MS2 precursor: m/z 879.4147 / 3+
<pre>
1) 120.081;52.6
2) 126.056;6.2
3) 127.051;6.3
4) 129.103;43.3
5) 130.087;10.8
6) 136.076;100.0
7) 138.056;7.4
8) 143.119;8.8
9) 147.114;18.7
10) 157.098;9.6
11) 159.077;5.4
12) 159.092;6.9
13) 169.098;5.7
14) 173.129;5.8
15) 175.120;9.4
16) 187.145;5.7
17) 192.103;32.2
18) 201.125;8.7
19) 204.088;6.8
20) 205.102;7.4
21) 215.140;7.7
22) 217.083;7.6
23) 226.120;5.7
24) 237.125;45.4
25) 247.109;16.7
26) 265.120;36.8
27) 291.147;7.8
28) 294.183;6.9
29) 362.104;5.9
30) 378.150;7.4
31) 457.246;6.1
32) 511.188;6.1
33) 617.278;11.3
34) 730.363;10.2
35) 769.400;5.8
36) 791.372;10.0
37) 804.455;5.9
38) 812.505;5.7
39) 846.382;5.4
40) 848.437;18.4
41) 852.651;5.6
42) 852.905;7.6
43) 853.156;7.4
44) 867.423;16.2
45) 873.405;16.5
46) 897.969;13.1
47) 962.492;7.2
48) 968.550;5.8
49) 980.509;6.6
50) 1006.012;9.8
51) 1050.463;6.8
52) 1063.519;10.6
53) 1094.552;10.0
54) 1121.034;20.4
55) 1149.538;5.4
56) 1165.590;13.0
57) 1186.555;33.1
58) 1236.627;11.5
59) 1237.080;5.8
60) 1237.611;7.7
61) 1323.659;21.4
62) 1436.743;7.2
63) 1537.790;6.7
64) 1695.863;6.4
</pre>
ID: YTMDDSEVSATLSAANLHLC[Carbamidomethyl]YFK (confidence 99%)
Mods: carbamidomethylation on C20 | Elemental formula: C115H174N28O39S2 | Calculated monoisotopic mass: 2635.1934 Da | Intensity explained: 78% | Bonds covered: 21 of 22 | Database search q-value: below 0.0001 | Source protein: Uncharacterized protein (101746245, A0A8R2AL55) | Precursor neutral mass: 2635.222 Da
Peak assignments:
120.08 → immonium F
129.10 → y1-H2O
130.09 → y1-NH3
136.08 → immonium Y
147.11 → y1
159.08 → int(SA)
173.13 → int(LS-CO)
187.15 → int(TL-CO)
201.13 → int(LS)
215.14 → int(TL)
217.08 → int(SE)
237.13 → a2
247.11 → b2-H2O
265.12 → b2
294.18 → y2
362.10 → int(MDD)
378.15 → b3-H2O
457.25 → y3
511.19 → b4
617.28 → y4
730.36 → y5
769.40 → y13²⁺
791.37 → y21³⁺
848.44 → y15²⁺
867.42 → y6
873.41 → p-H2O³⁺
897.97 → y16²⁺
962.49 → y17²⁺
980.51 → y7
1006.01 → y18²⁺
1063.52 → y19²⁺
1094.55 → y8
1121.03 → y20²⁺
1165.59 → y9
1186.56 → y21²⁺
1236.63 → y10
1237.08 → y22²⁺
1323.66 → y11
1436.74 → y12
1537.79 → y13
1695.86 → y15

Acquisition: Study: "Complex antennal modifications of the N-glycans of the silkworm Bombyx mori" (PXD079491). Taxon: Bombyx mori. The sample: extract: HILIC glycopeptide enrichment, trypsin in-solution digest. Digestion was done with trypsin. Instrument used: Q Exactive HF. Fragmentation used: HCD.